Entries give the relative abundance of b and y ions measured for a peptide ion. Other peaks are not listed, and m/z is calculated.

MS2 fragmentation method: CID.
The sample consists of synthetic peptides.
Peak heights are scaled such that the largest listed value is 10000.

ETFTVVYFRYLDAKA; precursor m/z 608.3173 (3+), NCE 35
218.150		23 "y2"
231.098		82 "b2"
259.153		65 "y5++"
289.187		440 "y3"
378.166		22 "b3"
404.214		318 "y4"
418.735		383 "y7++"
479.214		153 "b4"
492.269		818 "y8++"
517.298		417 "y5"
572.295		900 "b9++"
573.801		6426 "y9++"
578.282		490 "b5"
623.335		10000 "y10++"
653.827		65 "b10++"
672.869		3760 "y11++"
677.350		53 "b6"
680.361		422 "y6"
710.369		55 "b11++"
723.393		1949 "y12++"
767.882		283 "b12++"
796.927		1472 "y13++"
803.401		55 "b13++"
836.462		16 "y7"
840.414		27 "b7"
847.451		94 "y14++"
867.448		35 "b14++"
983.531		27 "y8"
987.482		20 "b8"
1143.583		17 "b9"
1306.647		2 "b10"
1419.731		3 "b11"

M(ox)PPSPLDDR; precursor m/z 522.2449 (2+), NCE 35
175.119		766 "y1"
245.095		1316 "b2"
290.146		4072 "y2"
308.158		950 "y5++"
342.148		298 "b3"
351.674		122 "y6++"
400.201		9033 "y7++"
405.173		393 "y3"
429.180		1005 "b4"
448.727		1812 "y8++"
518.257		3 "y4"
615.310		5176 "y5"
639.317		160 "b6"
702.342		1663 "y6"
754.344		2795 "b7"
799.394		10000 "y7"
869.371		469 "b8"
896.447		1011 "y8"

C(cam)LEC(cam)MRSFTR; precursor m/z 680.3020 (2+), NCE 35
274.122		1708 "b2"
276.167		1573 "y2"
333.688		312 "y5++"
399.208		542 "y6++"
403.165		2732 "b3"
423.235		1447 "y3"
425.672		430 "b6++"
469.188		308 "b7++"
479.223		10000 "y7++"
510.267		6177 "y4"
542.722		1348 "b8++"
543.745		903 "y8++"
563.195		1068 "b4"
593.246		988 "b9++"
600.287		1831 "y9++"
666.368		1212 "y5"
694.236		325 "b5"
797.409		271 "y6"
850.337		2739 "b6"
937.369		601 "b7"
957.439		166 "y7"
1084.437		1648 "b8"
1185.485		3323 "b9"